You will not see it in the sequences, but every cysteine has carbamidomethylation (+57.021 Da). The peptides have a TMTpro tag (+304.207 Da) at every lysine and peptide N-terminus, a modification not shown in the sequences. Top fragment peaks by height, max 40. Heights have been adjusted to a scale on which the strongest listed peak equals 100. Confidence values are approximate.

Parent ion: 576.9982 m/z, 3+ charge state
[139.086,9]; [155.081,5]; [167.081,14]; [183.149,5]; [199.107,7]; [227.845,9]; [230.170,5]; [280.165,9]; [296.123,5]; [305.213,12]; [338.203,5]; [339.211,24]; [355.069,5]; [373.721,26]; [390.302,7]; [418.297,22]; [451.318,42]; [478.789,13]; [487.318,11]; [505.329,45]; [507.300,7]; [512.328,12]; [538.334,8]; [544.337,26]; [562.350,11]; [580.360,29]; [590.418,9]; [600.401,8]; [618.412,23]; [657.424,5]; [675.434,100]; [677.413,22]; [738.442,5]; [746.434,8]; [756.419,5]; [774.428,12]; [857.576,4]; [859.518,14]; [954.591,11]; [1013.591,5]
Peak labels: 451.318 = y1 +K, 580.360 = y2 +E, 677.413 = y3 +P, 339.211 = y3++, 418.297 = b1 +L, 505.329 = b2 +S, 618.412 = b3 +L, 675.434 = b4 +G, 562.350 = y2-H2O, 746.434 = y4-H3PO4, 373.721 = y4-H3PO4++, 859.518 = y5-H3PO4, 478.789 = y6-H3PO4++, 1013.591 = y7-H3PO4, 507.300 = y7-H3PO4++, 487.318 = b2-H2O, 600.401 = b3-H2O, 657.424 = b4-H2O, 954.591 = b7-H3PO4, 390.302 = a1, 590.418 = a3, 544.337 = p-H3PO4+++, 155.081 = internal-GP, 305.213 = whole tag
Proposed sequence: LSLGPLS[Phospho]PEK
Chance of being right: 0.99
Precursor mass error: +0.5 ppm
Matched intensity: 80%
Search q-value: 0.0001
Protein: Proline/serine-rich coiled-coil protein 1 (PSRC1, Q6PGN9)
Position in protein: 64-73
Organism: Homo sapiens
Observed mass: 1727.973 Da

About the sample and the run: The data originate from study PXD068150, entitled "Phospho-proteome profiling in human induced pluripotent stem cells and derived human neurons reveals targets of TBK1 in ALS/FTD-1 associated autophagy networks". The origin of the sample is Homo sapiens. Experimental condition: method: TMTpro 18-plex, Orbitrap HCD MS2. Digestion: trypsin. The fragments were produced by HCD.